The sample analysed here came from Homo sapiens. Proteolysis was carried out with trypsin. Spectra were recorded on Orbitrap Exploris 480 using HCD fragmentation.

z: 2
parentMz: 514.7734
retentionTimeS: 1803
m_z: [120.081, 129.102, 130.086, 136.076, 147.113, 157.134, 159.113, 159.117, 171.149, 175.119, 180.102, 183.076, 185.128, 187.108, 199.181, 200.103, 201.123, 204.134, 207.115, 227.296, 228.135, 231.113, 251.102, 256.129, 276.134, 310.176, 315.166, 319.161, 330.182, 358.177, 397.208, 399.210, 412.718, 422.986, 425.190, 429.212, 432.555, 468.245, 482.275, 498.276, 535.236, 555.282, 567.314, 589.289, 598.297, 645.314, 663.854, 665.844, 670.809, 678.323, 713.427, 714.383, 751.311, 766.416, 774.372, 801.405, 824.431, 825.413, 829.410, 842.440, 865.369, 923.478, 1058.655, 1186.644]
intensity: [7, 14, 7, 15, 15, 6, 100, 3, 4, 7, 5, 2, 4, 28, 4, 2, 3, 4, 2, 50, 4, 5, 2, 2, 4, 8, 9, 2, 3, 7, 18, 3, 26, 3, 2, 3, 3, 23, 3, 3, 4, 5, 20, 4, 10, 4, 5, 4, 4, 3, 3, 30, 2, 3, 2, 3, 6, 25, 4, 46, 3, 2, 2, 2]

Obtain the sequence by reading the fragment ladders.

Neutral mass 1027.532 Da (precursor m/z 514.7734, 2+).

From a start of water plus a proton (19.018), the y ions read from the C-terminal end:
y1 147.113: +128.095 = K
y2 310.176: +163.063 = Y
y3 397.208: +87.032 = S
y4 468.245: +71.037 = A
y5 567.314: +99.069 = V
y6 714.383: +147.069 = F
y7 842.440: +128.057 = Q
Difference between MH+ and the last y ion: 186.10 = possibly S + V (order not shown)

The b ions, taken from the N-terminus, build up from a proton (1.007):
b2 187.108: +186.101 = possibly S + V (order not shown)
b3 315.166: +128.058 = Q

Result: <186.101>QFVASYK, incomplete where a mass is shown.

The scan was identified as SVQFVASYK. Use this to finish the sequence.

- SV: calculated 186.100, observed 186.101
Peptide mass: 1027.534 Da (calculated).

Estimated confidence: 99%
Assigned peaks: F immonium 120.081; y1-H2O+ 129.102; y1-NH3+ 130.086; Y immonium 136.076; y1+ 147.113; a2+ 159.113; b2+ 187.108; internal VQ 228.135; internal SY 251.102; internal QF 276.134; y2+ 310.176; b3+ 315.166; y3+ 397.208; y7-H2O++ 412.718; y4+ 468.245; y5+ 567.314; y6+ 714.383; y7-H2O+ 824.431; y7-NH3+ 825.413; y7+ 842.440